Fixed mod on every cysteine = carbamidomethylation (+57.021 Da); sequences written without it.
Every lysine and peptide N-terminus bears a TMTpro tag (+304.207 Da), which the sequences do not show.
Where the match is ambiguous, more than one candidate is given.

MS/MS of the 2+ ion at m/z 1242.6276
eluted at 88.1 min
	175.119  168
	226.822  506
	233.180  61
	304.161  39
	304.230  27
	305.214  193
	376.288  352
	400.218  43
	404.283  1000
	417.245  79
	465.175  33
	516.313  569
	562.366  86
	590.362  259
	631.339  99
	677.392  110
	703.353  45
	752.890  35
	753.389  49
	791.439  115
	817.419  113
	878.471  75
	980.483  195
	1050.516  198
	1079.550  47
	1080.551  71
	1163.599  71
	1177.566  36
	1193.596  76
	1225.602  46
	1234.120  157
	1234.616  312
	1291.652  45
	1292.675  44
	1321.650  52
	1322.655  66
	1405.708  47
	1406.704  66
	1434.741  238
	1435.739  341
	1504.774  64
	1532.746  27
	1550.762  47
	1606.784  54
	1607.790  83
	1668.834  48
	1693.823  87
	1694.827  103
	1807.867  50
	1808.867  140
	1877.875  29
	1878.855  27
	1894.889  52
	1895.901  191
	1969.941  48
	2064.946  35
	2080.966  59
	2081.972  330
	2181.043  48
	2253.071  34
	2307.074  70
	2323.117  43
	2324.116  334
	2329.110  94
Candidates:
1) VWSNSGDLQNVYWDVLER 0.99
Chemical formula: C106[13C]7H167N27[15N]2O34; Share of listed intensity explained: 71%; Neutral mass: 2483.241 Da
Annotation: [(175.12, "y1"), (304.16, "y2"), (305.21, "whole tag"), (376.29, "a1"), (400.22, "y3-17"), (404.28, "b1"), (417.25, "y3"), (465.18, "int(YWD)"), (516.31, "y4"), (562.37, "a2"), (590.36, "b2"), (631.34, "y5"), (677.39, "b3"), (791.44, "b4"), (817.42, "y6"), (878.47, "b5"), (980.48, "y7"), (1050.52, "b7"), (1079.55, "y8"), (1163.60, "b8"), (1193.60, "y9"), (1234.12, "precursor-17^2"), (1234.62, "precursor-17^2 iso1"), (1291.65, "b9"), (1321.65, "y10"), (1322.66, "y10 iso1"), (1405.71, "b10"), (1406.70, "b10 iso1"), (1434.74, "y11"), (1435.74, "y11 iso1"), (1504.77, "b11"), (1532.75, "y12-17"), (1606.78, "y13"), (1607.79, "y13 iso1"), (1693.82, "y14"), (1694.83, "y14 iso1"), (1807.87, "y15"), (1877.88, "y16-17"), (1894.89, "y16"), (2080.97, "y17")]

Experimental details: Digestion was done with trypsin. The spectra were recorded on Orbitrap Fusion Lumos.